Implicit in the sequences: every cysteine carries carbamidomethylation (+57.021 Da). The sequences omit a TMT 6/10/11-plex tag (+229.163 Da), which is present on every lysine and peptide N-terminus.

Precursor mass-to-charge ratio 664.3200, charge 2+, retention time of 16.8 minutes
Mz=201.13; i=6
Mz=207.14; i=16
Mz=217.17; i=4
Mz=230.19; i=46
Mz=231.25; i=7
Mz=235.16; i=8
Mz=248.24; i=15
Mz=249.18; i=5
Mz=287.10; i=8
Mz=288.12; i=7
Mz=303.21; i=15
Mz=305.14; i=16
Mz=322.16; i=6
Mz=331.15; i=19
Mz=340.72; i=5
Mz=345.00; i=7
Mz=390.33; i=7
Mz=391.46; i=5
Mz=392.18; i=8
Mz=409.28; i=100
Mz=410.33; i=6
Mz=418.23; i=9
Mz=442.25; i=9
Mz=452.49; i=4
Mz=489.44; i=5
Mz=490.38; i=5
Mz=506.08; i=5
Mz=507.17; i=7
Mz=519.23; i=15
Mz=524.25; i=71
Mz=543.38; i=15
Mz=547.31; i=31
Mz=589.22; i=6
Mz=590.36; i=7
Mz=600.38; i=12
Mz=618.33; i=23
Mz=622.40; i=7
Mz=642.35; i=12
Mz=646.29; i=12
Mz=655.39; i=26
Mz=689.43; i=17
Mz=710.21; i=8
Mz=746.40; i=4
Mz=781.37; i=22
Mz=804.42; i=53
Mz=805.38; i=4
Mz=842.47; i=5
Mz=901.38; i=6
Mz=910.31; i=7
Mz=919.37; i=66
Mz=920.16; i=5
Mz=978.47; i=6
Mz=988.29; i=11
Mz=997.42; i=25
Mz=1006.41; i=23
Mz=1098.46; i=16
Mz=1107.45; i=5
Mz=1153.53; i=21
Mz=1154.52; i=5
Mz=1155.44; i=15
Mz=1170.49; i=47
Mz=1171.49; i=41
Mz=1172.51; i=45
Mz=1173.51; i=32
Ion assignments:
ion	m/z
y2	322.16
y3	409.28
y4	524.25
y6	710.21
y7	781.37
y8	910.31
y9	997.42
b1	331.15
b2	418.23
b3	547.31
b4	618.33
b5	689.43
b6	804.42
b7	919.37
b8	1006.41
b9	1153.53
y2-NH3	305.14
y3-NH3	392.18
y4-NH3	507.17
b4-H2O	600.38
b7-H2O	901.38
a1	303.21
a2	390.33
a3	519.23
a4	590.36
a8	978.47
parent-H2O^2	655.39
y3 iso1	410.33
b6 iso1	805.38
b9 iso1	1154.52
Sequence: TSEAADDSFR
Chance of being right: 0.99
PTMs: only the fixed ones; Molecular formula: C52[13C]4H87N14[15N]O22; Precursor error: -0.0 ppm; Backbone bonds with an ion: 9 of 9; Protein's organism: Mus musculus; Residues the ladder does not order: none

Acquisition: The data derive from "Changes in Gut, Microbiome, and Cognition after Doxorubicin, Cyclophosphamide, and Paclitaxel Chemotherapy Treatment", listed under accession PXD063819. Organism(s): Mus musculus. Mice were treated with chemotherapy (doxorubicin, cyclophosphamide and paclitaxel) to relate intestinal inflammation, gut microbiome changes and cognitive changes. Proteins were quantified in one TMT multiplex combining treated and control samples, split into basic-pH super-fractions. Protease for the digest: trypsin. The peptides were measured on Orbitrap Eclipse. Fragment masses are of low resolution, good to about 0.5 m/z.